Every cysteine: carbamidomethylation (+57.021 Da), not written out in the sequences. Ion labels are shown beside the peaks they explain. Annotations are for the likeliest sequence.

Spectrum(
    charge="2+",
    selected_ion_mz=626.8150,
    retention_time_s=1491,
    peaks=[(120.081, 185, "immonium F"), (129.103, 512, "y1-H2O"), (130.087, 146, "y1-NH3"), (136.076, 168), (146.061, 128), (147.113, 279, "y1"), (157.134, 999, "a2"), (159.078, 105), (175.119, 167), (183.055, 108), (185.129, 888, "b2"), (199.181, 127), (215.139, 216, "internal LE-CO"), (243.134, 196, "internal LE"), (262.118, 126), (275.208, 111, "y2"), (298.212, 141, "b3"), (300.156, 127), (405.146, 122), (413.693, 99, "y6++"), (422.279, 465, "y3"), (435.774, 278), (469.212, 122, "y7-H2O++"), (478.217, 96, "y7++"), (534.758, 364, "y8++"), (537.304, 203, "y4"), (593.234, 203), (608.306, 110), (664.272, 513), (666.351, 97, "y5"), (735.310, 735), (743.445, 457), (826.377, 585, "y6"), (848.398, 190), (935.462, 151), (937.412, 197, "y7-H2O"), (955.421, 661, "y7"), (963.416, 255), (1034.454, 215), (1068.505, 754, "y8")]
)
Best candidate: ALLECEN(+0.98)FKK
Match confidence: confident
Elemental formula: C55H89N13O18S
Theoretical neutral mass: 1251.6169 Da
Precursor error: -1.2 ppm
Share of listed intensity explained: 63%
Neutral mass: 1251.615 Da
Stretches of unproven order: A1-L2

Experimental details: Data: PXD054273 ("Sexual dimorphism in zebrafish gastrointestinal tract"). Biological source: Danio rerio. Recorded for this sample: material: gastrointestinal tract. enzyme=trypsin. Peptides were fragmented with HCD and the spectra were recorded on Q Exactive HF.